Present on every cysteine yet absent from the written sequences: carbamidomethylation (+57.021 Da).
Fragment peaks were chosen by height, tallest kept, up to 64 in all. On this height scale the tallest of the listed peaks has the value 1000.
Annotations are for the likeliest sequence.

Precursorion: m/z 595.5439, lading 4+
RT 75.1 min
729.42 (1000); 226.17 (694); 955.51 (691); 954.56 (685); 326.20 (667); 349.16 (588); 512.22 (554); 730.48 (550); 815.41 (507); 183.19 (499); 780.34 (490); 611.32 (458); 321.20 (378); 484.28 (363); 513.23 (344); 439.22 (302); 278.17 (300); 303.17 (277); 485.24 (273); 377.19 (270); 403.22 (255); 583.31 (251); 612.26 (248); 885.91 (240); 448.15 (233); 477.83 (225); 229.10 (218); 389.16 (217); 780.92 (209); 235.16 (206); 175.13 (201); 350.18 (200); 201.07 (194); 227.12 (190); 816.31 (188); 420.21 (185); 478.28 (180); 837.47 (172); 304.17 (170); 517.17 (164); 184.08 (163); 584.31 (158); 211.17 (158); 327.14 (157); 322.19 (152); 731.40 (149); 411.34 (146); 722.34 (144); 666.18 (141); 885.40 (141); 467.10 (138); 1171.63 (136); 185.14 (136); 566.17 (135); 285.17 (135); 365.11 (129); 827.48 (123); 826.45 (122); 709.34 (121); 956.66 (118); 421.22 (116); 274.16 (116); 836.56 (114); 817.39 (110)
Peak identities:
729.42: y6+
954.56: y8+
349.16: b4+
512.22: b5+
730.48: y6+ isotope
780.34: y13++
611.32: b6+
321.20: a4+
484.28: a5+
278.17: b3+
303.17: y2+
583.31: a6+
477.83: y8++
350.18: b4+ isotope
722.34: y12++
666.18: y11++
285.17: y2-H2O+
827.48: y14-H2O++
836.56: y14++
Possible identities:
* YGGAYVPIDLCTDPKPDVDRK [0.99]
Modifications: only the fixed ones | Calculated monoisotopic mass: 2378.1576 Da | Explained intensity: 40% | Cleavages seen: 11 of 20 | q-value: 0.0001 | Precursor neutral mass: 2378.146 Da | Order taken from the database: Y1-G3, C11-D13, P14-K15, P16-D19, R20-K21

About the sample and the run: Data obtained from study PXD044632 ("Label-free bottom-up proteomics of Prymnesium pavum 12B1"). The specimen is from Prymnesium parvum. Digestion protease: trypsin. Fragmentation: HCD; instrument: Orbitrap Fusion. Fragment tolerance: 0.5 m/z.